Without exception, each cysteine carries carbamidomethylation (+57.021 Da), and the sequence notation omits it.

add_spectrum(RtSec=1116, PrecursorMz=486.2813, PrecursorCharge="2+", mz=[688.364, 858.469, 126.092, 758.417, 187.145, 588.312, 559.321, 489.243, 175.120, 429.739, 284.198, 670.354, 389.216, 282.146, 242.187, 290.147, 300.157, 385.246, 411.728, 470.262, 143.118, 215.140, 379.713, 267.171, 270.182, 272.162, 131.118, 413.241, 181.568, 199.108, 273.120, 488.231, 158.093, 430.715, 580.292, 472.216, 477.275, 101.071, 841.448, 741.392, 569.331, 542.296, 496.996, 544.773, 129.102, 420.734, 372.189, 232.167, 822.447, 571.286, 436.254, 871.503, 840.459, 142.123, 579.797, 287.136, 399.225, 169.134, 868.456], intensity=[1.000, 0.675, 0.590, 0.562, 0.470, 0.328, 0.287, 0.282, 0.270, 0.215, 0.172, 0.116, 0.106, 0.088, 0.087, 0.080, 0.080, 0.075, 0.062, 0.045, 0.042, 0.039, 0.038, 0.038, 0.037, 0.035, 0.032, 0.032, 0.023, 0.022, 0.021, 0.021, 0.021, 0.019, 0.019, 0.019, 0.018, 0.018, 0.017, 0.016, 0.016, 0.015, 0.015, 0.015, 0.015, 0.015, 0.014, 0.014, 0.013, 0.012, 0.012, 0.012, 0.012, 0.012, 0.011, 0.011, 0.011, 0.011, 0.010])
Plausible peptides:
#1 IK[Acetyl]EK[Acetyl]VDR (90%)
Formula: C42H74N12O14
Mass error: +3.4 ppm
Cleavages seen: 6 of 6
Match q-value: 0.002
Observed mass: 970.548 Da
Fragment annotation: y(1) 175.12, y(2) 290.15, y(3) 389.22, y(4) 559.32, y(5) 688.36, y(6) 858.47, y(6) 2+ 429.74, b(2) 284.20, b(3) 413.24, b(6) 2+ 399.23, y(1)-NH3 158.09, y(2)-NH3 273.12, y(3)-NH3 372.19, y(4)-NH3 542.30, y(5)-H2O 670.35, y(6)-H2O 840.46, y(6)-NH3 841.45, y(6)-H2O 2+ 420.73, b(2)-NH3 267.17, a(3) 385.25, prec-H2O 2+ 477.28, int. K[Acetyl]V-CO 242.19, int. K[Acetyl]V 270.18, int. K[Acetyl]E-CO 272.16, int. K[Acetyl]E-H2O 282.15, int. K[Acetyl]E 300.16, int. K[Acetyl]EK[Acetyl] 470.26, int. K[Acetyl]EK[Acetyl]V 569.33, imm(K(ac)-NH3) 126.09, imm(K(ac)) 143.12

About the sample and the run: Source species: Saccharomyces cerevisiae. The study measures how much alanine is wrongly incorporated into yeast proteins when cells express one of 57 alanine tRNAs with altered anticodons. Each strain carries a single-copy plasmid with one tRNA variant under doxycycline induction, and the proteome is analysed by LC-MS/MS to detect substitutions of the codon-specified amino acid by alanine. Conditions of this sample: material: cells; medium: medium lacking leucine and uracil. Enzyme: trypsin. Fragment spectra were generated by HCD and measured on Orbitrap Eclipse.